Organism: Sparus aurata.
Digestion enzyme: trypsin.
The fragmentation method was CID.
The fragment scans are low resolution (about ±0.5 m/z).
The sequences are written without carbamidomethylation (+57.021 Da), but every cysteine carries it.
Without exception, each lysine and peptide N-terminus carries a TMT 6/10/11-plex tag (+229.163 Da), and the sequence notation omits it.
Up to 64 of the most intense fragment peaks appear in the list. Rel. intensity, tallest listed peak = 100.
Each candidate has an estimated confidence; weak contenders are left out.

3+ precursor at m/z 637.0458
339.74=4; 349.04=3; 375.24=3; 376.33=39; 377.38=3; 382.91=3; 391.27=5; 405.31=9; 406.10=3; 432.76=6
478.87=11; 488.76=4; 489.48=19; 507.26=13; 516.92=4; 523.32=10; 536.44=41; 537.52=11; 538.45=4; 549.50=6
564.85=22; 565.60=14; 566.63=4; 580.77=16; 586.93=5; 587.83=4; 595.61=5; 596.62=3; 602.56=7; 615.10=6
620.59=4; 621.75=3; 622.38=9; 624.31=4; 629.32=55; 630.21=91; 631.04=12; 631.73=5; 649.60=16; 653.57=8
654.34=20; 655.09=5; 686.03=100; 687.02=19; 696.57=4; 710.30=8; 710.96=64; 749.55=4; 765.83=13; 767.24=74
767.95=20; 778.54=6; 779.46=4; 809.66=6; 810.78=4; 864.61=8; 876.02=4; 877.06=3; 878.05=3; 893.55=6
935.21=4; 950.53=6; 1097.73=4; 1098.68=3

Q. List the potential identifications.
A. HASPIEPAQFLLK
Assignment confidence: 99%

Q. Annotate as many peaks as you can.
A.
mz,ion
376.33,y1
489.48,y2
602.56,y3
749.55,y4
523.32,y7^2+
622.38,b4
864.61,b6
432.76,b6^2+
516.92,b8^2+
580.77,b9^2+
654.34,b10^2+
710.96,b11^2+
767.24,b12^2+
507.26,b3-H2O
377.38,y1 isotope